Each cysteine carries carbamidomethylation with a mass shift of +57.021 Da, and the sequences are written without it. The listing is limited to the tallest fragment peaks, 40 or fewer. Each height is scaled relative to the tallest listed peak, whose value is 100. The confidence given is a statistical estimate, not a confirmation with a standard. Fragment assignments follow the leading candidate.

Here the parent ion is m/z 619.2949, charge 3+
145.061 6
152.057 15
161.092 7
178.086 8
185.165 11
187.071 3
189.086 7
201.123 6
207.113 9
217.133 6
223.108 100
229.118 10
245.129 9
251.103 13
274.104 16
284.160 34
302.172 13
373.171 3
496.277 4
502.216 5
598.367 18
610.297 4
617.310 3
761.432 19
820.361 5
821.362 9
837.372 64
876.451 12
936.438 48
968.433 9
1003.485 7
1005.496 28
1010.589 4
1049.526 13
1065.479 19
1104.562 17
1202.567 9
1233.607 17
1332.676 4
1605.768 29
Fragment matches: 598.367 y5+, 761.432 y6+ +Y, 876.451 y7+ +D, 1005.496 y8+ +E, 1104.562 y9+ +V, 1233.607 y10+ +E, 617.310 y10++, 1332.676 y11+ +V, 1605.768 y14+ +SGE, 251.103 b2+ +SY, 223.108 a2+, 145.061 internal-SG, 187.071 internal-GE, 201.123 internal-EV-CO, 229.118 internal-EV, 274.104 internal-SGE, 373.171 internal-SGEV
Best hit: SYSGEVEVEDYPRPTK
Confidence in the match: 99%
Modified residues: none | Error: -0.4 ppm | Share of listed intensity explained: 49% | Bond coverage: 8 of 15 | Protein match: Candidate secreted effector protein (y62h9a.3, Q9XWT5) | Protein's organism: Caenorhabditis elegans | Residues the ladder does not order: S1-Y2, S3-E5, P12-K16

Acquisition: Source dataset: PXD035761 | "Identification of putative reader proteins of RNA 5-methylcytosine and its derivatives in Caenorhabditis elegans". The sample originates from Caenorhabditis elegans. Sample conditions: material: whole worm lysate, RNA bait pulldown; time: gravid adult; medium: NGM plates with E. coli HB101. Enzyme: trypsin. Run on Q Exactive. Charge deconvolution was applied to those fragments whose charge was readable.